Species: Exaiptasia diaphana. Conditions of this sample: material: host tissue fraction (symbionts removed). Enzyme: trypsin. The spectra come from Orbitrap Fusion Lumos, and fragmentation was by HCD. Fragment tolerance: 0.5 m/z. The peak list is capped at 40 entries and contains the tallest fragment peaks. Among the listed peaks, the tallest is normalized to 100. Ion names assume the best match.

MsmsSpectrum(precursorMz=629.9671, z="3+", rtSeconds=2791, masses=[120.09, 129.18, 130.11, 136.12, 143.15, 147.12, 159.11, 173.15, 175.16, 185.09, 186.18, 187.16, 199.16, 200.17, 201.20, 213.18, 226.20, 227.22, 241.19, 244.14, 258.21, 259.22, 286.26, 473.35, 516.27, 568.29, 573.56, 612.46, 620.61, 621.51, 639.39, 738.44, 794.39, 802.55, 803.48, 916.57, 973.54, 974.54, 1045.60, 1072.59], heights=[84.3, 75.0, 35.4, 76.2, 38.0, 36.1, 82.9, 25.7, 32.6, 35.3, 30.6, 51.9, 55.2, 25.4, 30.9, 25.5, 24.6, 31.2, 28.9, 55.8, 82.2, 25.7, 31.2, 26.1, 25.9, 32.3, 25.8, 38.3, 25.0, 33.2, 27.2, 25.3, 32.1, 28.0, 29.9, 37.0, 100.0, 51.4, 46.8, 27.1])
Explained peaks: 120.09 -> imm. F; 129.18 -> y1-H2O; 136.12 -> imm. Y; 143.15 -> a2; 147.12 -> y1; 258.21 -> a3; 286.26 -> b3; 639.39 -> y5; 738.44 -> y6; 1045.60 -> y8
Top candidate: VADSLQAGTC[Carbamidomethyl]FVNTYNK
Conf.: fairly confident, 90%
Alternative assignments: none close
Chemical formula: C81H126N22O28S; Error: -2.0 ppm; Bonds covered: 5 of 16; Precursor neutral mass: 1886.879 Da